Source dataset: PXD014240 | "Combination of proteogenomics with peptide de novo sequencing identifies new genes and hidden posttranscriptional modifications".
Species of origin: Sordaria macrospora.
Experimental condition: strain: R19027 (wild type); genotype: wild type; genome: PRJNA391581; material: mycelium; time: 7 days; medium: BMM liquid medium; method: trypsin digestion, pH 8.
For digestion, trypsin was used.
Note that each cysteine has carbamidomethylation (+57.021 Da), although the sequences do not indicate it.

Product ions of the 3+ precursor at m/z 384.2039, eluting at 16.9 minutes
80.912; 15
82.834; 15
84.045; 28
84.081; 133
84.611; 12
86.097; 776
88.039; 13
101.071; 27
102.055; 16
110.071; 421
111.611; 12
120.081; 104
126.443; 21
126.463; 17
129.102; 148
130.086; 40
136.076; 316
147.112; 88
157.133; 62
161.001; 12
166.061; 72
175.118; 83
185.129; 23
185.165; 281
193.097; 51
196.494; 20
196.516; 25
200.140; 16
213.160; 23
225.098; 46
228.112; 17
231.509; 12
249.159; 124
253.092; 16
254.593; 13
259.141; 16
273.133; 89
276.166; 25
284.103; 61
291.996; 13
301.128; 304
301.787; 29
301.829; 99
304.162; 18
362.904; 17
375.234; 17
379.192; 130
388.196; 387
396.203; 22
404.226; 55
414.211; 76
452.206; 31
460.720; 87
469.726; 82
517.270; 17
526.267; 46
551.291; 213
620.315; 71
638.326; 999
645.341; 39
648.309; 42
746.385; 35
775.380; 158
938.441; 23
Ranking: {"VLYHSFQTR": "99%"}
Modifications: none | Molecular formula: C53H79N15O14 | Error: -2.8 ppm | Explained intensity: 77% | Bonds covered: 8 of 8 | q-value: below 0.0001 | Precursor neutral mass: 1149.590 Da
Ions assigned:
ion	m/z
imm. Q-NH3	84.045
imm. L/I	86.097
imm. Q	101.071
imm. H	110.071
imm. F	120.081
imm. Y	136.076
y1	175.118
a2	185.165
b2	213.160
internal-HS	225.098
y2-NH3	259.141
internal-YH-CO	273.133
y2	276.166
internal-YH	301.128
y6-H2O²⁺	379.192
y6²⁺	388.196
y3	404.226
internal-LYH	414.211
y7-H2O²⁺	460.720
y7²⁺	469.726
y8²⁺	526.267
y4	551.291
y5-H2O	620.315
y5	638.326
y6	775.380
y7	938.441